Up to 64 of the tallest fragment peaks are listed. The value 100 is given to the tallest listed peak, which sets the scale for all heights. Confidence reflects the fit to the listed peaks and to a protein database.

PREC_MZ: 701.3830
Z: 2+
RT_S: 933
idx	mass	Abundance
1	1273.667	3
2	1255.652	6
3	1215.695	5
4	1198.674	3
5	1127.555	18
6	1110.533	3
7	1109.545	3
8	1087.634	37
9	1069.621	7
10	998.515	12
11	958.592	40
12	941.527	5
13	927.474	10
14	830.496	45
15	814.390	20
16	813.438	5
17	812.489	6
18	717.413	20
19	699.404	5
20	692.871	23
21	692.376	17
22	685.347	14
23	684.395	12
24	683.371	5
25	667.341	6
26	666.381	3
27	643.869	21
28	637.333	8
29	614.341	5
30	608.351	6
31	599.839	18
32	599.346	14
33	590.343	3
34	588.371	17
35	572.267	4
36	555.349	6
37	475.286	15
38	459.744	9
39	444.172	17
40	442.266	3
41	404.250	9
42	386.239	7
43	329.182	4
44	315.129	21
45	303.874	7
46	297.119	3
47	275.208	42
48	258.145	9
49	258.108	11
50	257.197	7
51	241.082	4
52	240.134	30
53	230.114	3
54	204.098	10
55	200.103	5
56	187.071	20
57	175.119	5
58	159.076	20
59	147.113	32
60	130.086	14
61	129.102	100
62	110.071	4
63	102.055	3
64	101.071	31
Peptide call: DAQEKLELAEKK
Posterior probability: 0.99
Mods: none; Calculated mass: 1400.7511 Da; Explained intensity: 89%; Precursor neutral mass: 1400.751 Da; Residues the ladder does not order: none
Assignments: y1 (147.113) | y2 (275.208) | y3 (404.250) | y4 (475.286) | y5 (588.371) | y6 (717.413) | y7 (830.496) | y8 (958.592) | y9 (1087.634) | y10 (1215.695) | y10²⁺ (608.351) | y11²⁺ (643.869) | b2 (187.071) | b3 (315.129) | b4 (444.172) | b5 (572.267) | b6 (685.347) | b7 (814.390) | b8 (927.474) | b9 (998.515) | b10 (1127.555) | b11 (1255.652) | y1-H2O (129.102) | y1-NH3 (130.086) | y2-H2O (257.197) | y3-H2O (386.239) | y6-H2O (699.404) | y7-H2O (812.489) | y9-H2O (1069.621) | y10-NH3 (1198.674) | y10-H2O²⁺ (599.346) | y10-NH3²⁺ (599.839) | b3-H2O (297.119) | b6-H2O (667.341) | b10-H2O (1109.545) | b10-NH3 (1110.533) | a2 (159.076) | parent-H2O²⁺ (692.376) | parent-NH3²⁺ (692.871) | internal-AQ (200.103) | internal-QE-CO (230.114) | internal-EK-H2O (240.134) | internal-QE (258.108) | internal-EK (258.145) | internal-AEK (329.182) | internal-LAEK (442.266) | Q immonium (101.071) | E immonium (102.055)

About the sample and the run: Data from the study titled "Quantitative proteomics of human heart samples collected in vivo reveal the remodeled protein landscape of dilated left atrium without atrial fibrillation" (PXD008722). The sample originates from Homo sapiens. Sample conditions: material: right atrium biopsy; clinical group: mitral valve regurgitation; fraction: 10. Cleavage enzyme: trypsin. Fragment spectra were generated by HCD and measured on Q Exactive.